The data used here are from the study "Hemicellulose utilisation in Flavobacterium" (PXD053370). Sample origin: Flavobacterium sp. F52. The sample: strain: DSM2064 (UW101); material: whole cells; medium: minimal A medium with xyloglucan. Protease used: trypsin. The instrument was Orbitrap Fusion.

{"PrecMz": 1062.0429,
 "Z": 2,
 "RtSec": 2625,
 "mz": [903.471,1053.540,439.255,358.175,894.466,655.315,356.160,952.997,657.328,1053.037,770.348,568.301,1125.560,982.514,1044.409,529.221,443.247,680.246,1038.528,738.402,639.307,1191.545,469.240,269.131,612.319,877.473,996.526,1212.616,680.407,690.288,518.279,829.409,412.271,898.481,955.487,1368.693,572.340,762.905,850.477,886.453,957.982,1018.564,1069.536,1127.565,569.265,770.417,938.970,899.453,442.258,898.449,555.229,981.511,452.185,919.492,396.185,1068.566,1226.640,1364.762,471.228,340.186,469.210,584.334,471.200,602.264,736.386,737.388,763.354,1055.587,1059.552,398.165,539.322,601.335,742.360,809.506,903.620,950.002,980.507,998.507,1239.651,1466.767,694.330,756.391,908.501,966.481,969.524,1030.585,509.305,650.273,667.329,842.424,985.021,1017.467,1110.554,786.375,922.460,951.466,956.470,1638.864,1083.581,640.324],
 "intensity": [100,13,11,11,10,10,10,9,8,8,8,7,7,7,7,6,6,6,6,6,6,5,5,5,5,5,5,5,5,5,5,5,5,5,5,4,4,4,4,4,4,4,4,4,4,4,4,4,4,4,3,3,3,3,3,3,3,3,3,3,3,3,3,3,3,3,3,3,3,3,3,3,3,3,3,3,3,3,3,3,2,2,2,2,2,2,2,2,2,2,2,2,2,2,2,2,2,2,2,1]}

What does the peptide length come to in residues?
The peptide has 19 residues.

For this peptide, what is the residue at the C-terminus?
Histidine, i.e. H.

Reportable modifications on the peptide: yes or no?
No reportable modification.

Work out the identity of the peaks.
356.160 is y3 +EAH, 469.240 is y4 +L, 655.315 is y5 +W, 770.348 is y6 +D, 898.449 is y7 +K, 1068.566 is y9 +LG, 1125.560 is y10 +G, 1466.767 is y13 +VEL, 903.471 is y16++ +PLE, 952.997 is y17++ +V, 996.526 is y18++ +S, 657.328 is b6, 756.391 is b7 +V, 998.507 is b9 +EL, 894.466 is y16-H2O++, 639.307 is b6-H2O, 980.507 is b9-H2O, 1053.037 is precursor-H2O++, 1053.540 is precursor-NH3++, 340.186 is int PLE, 439.255 is int VPLE, 568.301 is int PLEVE, 899.453 is y7 isotope

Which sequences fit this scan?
{"MSVPLEVELGLGKDWLEAH": "secure, 99%"}

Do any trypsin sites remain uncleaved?
Yes: after K13 (1 in all).

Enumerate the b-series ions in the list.
b6, b7 and b9.

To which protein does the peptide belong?
DNA polymerase I (polA, A0A444VU66, Flavobacterium anhuiense), residues 926 to 944.

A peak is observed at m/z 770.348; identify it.
mz=770.348; ion=y6; description=the last 6 residues (DWLEAH), charge 1+